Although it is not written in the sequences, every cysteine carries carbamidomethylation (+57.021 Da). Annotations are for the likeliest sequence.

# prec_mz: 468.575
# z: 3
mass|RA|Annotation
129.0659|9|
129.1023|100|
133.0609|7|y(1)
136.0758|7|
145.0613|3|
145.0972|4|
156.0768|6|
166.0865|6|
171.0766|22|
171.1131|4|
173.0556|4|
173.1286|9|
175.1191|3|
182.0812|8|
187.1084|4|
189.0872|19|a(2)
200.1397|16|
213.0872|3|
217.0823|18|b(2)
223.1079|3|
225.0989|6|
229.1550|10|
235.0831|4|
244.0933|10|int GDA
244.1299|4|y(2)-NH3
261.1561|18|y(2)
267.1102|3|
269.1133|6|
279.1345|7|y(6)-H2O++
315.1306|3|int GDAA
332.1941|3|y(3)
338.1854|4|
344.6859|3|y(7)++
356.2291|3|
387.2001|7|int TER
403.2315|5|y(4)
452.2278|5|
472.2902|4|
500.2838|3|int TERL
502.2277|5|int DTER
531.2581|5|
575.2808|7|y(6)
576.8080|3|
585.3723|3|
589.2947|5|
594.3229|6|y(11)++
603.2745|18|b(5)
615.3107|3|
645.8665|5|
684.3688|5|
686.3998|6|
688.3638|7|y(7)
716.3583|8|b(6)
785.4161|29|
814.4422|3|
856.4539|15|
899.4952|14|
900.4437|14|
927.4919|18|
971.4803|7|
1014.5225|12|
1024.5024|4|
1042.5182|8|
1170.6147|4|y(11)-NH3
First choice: TDTERLIGDAAKN, probability 0.99
Modified residues: none | Explained intensity: 28% | Protein: Heat shock protein hsp-1 (hsp-1, P09446) | Peptide ends: one end was not made by the enzyme | Order not fixed by the main ion series: T1-D2, T3-R5, G8-D9

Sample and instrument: The sample originates from Caenorhabditis elegans. Experimental condition: strain: syp-4::ha(ie29); gfp::cosa-1(meIs8); genotype: HA-tagged SYP-4, GFP-tagged COSA-1; material: meiotic nuclei from germline; time: young adult (48 hours after L1); medium: peptone-enriched nematode growth medium with E. coli OP50; treatment: bait: anti-HA antibody (SYP-4::HA); extract: anti-HA immunoprecipitation, in-gel digestion. For digestion, chymotrypsin was used.